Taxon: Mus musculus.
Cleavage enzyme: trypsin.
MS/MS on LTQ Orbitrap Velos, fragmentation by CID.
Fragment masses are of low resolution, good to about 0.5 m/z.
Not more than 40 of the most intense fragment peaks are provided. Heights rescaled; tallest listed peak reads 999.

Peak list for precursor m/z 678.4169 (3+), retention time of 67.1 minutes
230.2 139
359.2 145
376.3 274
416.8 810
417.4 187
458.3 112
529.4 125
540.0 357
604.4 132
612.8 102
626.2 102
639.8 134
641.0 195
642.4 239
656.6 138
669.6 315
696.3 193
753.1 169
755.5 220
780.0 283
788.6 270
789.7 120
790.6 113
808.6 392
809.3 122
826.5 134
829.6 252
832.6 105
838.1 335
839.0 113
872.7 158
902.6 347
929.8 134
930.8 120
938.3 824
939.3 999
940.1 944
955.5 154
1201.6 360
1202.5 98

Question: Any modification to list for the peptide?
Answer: Yes. Present: a TMT 6/10/11-plex tag on the N-terminus, a TMT 6/10/11-plex tag on K10 and a TMT 6/10/11-plex tag on K12.

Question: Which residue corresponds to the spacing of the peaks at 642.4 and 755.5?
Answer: The gap amounts to 113.1; the matching residue is leucine or isoleucine (L/I) at residue mass 113.1.

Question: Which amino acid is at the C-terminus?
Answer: Lysine, written K.

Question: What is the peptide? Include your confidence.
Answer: (tmt)-EVALLAEMDK(tmt)VK(tmt) (confidence 99%)

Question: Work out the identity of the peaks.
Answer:
416.8	y3++
1201.6	b9
540.0	y5++
838.1	y11++
780.0	b10++
376.3	y1
788.6	y10++
829.6	b11++
642.4	b4
755.5	b5
696.3	y8++
753.1	y9++
955.5	b7
359.2	b1
639.8	y7++
826.5	b6
604.4	y6++
529.4	b3
458.3	b2
832.6	y3
1202.5	b9 isotope

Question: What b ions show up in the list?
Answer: b1, b2, b3, b4, b5, b6, b7, b9, b10 and b11.

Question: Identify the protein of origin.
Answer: Spermatogenesis-associated serine-rich protein 2 (Spats2, Q8K1N4), residues 285 to 296.